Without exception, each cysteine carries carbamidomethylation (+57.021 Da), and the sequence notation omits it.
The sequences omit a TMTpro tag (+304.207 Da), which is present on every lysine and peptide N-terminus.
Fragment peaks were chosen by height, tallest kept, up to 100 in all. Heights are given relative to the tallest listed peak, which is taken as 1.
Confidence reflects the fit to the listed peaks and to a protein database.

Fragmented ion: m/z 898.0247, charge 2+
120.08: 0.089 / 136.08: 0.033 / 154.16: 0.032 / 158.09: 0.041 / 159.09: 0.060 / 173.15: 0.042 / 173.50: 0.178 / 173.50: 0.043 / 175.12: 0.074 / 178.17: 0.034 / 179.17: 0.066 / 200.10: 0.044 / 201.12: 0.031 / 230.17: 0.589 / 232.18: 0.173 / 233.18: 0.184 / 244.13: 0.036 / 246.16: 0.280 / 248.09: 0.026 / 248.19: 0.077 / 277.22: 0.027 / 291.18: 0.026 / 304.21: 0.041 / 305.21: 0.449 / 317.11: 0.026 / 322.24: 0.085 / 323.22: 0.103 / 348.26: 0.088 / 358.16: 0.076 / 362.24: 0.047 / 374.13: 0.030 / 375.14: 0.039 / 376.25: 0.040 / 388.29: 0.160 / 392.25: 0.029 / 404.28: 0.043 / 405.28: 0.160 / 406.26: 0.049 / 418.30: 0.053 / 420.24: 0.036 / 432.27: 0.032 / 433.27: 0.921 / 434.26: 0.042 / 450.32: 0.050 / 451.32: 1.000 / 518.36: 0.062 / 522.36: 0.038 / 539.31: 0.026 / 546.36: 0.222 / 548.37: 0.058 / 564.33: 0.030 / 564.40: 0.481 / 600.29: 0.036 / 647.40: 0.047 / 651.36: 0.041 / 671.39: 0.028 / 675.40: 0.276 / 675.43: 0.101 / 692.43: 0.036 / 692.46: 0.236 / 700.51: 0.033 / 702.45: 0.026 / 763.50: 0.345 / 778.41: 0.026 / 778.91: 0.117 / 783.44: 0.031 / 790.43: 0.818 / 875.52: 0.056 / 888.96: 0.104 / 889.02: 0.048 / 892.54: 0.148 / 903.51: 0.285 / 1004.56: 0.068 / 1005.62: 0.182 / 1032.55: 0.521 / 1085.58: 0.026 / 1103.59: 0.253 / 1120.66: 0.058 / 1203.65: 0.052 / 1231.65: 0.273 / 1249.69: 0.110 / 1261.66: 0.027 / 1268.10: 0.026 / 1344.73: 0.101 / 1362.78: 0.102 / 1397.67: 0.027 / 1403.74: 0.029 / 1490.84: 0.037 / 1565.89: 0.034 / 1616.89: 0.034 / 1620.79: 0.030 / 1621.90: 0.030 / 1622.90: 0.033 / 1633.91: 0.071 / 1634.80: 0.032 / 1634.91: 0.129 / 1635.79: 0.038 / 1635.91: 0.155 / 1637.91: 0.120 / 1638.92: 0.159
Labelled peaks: y1+ at 451.32 | y2+ at 564.40 | y3+ at 692.46 | y4+ at 763.50 | y5+ at 892.54 | y6+ at 1005.62 | y7+ at 1120.66 | y8+ at 1249.69 | y9+ at 1362.78 | b1+ at 433.27 | b2+ at 546.36 | b3+ at 675.40 | b4+ at 790.43 | b5+ at 903.51 | b6+ at 1032.55 | b7+ at 1103.59 | b8+ at 1231.65 | b9+ at 1344.73 | y3-NH3+ at 675.43 | y5-NH3+ at 875.52 | b7-H2O+ at 1085.58 | a1+ at 405.28 | a2+ at 518.36 | a3+ at 647.40 | a6+ at 1004.56 | a8+ at 1203.65 | parent-H2O++ at 889.02 | int(AQ) at 200.10 | int(LED) at 358.16 | cleaved tag at 305.21
Possible peptides: {"QLEDLEAQLK": 0.99}
Monoisotopic mass: 1794.0384 Da | Precursor mass error: -2.0 ppm | Taxon: Rattus norvegicus

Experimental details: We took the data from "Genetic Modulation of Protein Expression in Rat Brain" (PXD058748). The sample was prepared from Rattus norvegicus. Conditions of this sample: material: whole brain. The proteins underwent trypsin digestion. Instrument used: Orbitrap Fusion. Fragmentation used: HCD.